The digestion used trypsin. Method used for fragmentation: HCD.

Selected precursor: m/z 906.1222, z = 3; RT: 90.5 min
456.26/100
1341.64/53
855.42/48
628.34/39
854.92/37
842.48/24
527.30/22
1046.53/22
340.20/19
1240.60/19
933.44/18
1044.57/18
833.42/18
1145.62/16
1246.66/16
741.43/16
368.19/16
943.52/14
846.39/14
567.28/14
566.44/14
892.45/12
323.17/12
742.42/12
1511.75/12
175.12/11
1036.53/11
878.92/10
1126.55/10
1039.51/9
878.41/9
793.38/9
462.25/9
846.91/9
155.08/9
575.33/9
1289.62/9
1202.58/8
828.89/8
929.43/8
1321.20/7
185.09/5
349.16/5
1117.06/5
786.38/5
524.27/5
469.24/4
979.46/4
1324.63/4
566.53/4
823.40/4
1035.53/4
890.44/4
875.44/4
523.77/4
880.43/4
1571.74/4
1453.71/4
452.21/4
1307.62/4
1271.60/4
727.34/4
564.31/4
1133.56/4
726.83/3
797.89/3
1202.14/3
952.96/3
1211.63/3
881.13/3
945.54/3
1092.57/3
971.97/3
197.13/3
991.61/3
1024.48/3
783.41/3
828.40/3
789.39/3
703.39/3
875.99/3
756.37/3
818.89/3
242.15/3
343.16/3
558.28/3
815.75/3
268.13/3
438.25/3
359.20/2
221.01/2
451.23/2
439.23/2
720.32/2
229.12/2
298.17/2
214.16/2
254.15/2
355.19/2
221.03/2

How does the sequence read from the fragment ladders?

Precursor at m/z 906.1222 and 3+, hence neutral mass 2715.345 Da.

y series, read from the C-terminus, beginning at water plus a proton (19.018):
y1 175.12: +156.10 = R
y3 359.20: +184.08 = a gap consistent with P + S
y4 456.26: +97.06 = P
y5 527.30: +71.04 = A
y6 628.34: +101.04 = T
y7 741.43: +113.09 = L/I
y8 842.48: +101.05 = T
y9 943.52: +101.04 = T
y10 1044.57: +101.05 = T
y11 1145.62: +101.05 = T
y12 1246.66: +101.04 = T
From the last y ion to the intact peptide (MH+): 1469.69 = residues left unassigned

b ions read from the N-terminal end; the starting point is a proton (1.007):
b(n) 349.16: +348.15 = residues left unassigned
b(n) 462.25: +113.09 = L/I
b(n) 575.33: +113.08 = L/I
b(n) 703.39: +128.06 = Q
b(n) 933.44: +230.05 = a gap consistent with D + D
b(n) 1046.53: +113.09 = L/I
b(n) 1133.56: +87.03 = S
b(n) 1307.62: +174.06 = a gap consistent with S + S
b(n) 1571.74: +264.12 = a gap consistent with T + Y

From b 1307.62, y 1246.66 and the neutral mass: 163.08 = Y

So far the sequence reads <gap 348.15>LLQ<gap 230.05>LS<gap 174.06>YTTTTTLTAP<gap 184.08>R, with masses in place of the unread parts. Mass does not tell L from I, so L stands for either.

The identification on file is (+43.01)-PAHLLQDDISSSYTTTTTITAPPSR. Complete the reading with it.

The gap of 348.15 is (+43.01)-PAH, calculated 348.155.
The gap of 230.05 is DD, calculated 230.054.
The gap of 174.06 is SS, calculated 174.064.
The gap of 184.08 is PS, calculated 184.085.
Peptide mass: 2715.335 Da (calculated).

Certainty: high
Interpreted peaks:
175.12,y1
359.20,y3
456.26,y4
527.30,y5
628.34,y6
741.43,y7
842.48,y8
943.52,y9
1044.57,y10
1145.62,y11
1246.66,y12
892.45,y17^2
349.16,b3
462.25,b4
575.33,b5
703.39,b6
933.44,b8
1046.53,b9
523.77,b9^2
1133.56,b10
567.28,b10^2
1307.62,b12
1571.74,b14
786.38,b14^2
1271.60,b24^2
438.25,y4-H2O
439.23,y4-NH3
564.31,y11-H2O^2
558.28,b10-H2O^2
1202.58,b11-H2O
1289.62,b12-H2O
726.83,b13-H2O^2
727.34,b13-NH3^2
878.41,b16-H2O^2
929.43,b17-NH3^2
979.46,b18-H2O^2
185.09,internal-PS
214.16,internal-LQ-CO
229.12,internal-DI
242.15,internal-LQ
524.27,b9^2+i